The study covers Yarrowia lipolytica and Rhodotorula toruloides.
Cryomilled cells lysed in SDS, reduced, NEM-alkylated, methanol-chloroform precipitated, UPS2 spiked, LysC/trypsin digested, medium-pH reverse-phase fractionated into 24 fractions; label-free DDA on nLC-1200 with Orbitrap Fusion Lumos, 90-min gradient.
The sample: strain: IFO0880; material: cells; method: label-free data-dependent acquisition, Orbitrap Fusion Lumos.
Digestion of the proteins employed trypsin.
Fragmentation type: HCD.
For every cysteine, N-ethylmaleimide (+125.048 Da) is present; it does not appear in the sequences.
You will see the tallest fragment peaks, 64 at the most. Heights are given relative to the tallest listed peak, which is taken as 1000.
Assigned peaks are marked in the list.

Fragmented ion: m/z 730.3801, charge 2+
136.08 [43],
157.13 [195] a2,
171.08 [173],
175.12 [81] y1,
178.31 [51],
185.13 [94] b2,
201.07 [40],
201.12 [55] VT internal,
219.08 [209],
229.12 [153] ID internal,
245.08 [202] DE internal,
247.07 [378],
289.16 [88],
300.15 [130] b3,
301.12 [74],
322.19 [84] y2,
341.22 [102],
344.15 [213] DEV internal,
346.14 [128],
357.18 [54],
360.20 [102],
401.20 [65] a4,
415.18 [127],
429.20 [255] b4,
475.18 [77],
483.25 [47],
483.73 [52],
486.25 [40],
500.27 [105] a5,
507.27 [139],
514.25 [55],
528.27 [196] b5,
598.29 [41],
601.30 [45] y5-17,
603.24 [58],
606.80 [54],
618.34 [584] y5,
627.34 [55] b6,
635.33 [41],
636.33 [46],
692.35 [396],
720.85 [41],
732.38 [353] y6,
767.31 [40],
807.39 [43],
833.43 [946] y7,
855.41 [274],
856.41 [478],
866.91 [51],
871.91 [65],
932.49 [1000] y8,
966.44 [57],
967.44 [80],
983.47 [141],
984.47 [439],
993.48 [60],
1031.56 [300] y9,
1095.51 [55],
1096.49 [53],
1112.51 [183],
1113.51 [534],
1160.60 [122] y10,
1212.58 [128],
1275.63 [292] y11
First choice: AIDEVVTNPAQFR
Confidence in the match: confident
Formula: C64H102N18O21
Error: -0.7 ppm
Matched intensity: 51%
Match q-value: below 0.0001